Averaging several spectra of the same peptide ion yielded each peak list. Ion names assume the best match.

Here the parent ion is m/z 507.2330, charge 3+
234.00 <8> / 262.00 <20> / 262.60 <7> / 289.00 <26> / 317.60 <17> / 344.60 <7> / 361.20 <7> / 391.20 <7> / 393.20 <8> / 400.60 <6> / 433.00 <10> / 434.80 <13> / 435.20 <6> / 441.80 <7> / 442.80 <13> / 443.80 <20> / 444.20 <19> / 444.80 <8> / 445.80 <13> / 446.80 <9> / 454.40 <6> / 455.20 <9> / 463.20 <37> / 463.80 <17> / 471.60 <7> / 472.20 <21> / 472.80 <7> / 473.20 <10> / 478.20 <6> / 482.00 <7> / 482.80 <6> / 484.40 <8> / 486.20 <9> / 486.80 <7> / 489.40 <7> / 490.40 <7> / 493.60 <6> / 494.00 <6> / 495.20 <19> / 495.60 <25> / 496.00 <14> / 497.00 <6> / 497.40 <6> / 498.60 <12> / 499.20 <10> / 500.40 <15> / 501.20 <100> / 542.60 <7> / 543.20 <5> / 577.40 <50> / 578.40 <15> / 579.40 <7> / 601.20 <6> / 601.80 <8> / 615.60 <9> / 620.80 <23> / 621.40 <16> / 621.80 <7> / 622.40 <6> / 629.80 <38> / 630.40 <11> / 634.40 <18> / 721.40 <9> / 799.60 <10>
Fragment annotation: [(393.20, "y3+ +MSR"), (577.40, "y5+ +PS"), (634.40, "y6+ +G"), (721.40, "y7+ +S"), (361.20, "y7++"), (442.80, "y8++ +Y"), (486.20, "y9++ +S"), (799.60, "b7+"), (443.80, "b8++ +S"), (472.20, "b9++ +G"), (463.20, "b9-H2O++ or y4-NH3+"), (629.80, "y12++ or b12++"), (501.20, "p-H2O+++"), (578.40, "y5+ isotope")]
ID: NFSSLSYSGPSMSR (confidence 0.99)
PTMs: none; Formula: C64H98N18O23S; Calculated monoisotopic mass: 1518.6773 Da; Protein: Keratin, type II cytoskeletal 8 (krt8, Q6NWF6); Location: 23-36

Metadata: The specimen is from Danio rerio. Fragmentation | CID. Fragments were measured at unit resolution, so match them within 0.5 m/z.